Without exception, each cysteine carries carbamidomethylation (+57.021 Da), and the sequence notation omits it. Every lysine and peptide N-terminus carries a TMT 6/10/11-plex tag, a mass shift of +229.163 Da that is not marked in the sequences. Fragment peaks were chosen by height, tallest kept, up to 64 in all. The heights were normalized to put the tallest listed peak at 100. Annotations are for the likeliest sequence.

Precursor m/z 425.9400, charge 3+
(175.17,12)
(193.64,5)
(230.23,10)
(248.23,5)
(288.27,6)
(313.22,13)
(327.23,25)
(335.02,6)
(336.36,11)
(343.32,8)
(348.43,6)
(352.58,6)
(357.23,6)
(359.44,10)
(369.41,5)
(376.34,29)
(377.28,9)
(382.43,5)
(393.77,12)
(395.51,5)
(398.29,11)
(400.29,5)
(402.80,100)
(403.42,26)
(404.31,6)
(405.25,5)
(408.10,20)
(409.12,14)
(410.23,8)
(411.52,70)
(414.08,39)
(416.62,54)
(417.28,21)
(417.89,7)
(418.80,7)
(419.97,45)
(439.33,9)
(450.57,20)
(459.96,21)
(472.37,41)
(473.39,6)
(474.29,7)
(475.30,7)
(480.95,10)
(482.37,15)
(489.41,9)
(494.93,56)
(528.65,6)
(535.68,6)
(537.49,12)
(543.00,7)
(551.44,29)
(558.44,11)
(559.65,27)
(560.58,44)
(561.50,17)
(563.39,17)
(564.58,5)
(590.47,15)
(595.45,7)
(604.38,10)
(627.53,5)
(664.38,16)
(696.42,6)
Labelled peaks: y1 +R 175.17, y2 +L 288.27, y4 +FQ 563.39, y5 +T 664.38, b6^2+ 494.93, b7^2+ +L 551.44, y3-18 398.29, b2-17 482.37, b3-17 595.45, precursor-18^3+ 419.97, y4 iso1 564.58
Sequences that fit:
* RLITFQLR: 0.98
Chemical formula: C56[13C]4H103N16[15N]O13 | Calculated monoisotopic mass: 1274.8026 Da | Matched intensity: 20% | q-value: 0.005 | Protein's organism: Homo sapiens | Order taken from the database: R1-I3, F5-Q6

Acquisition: Sampled organism(s): Homo sapiens. Digestion protease: trypsin. Acquisition details: instrument Orbitrap Fusion Lumos, fragmentation CID. Fragment masses are of low resolution, good to about 0.5 m/z.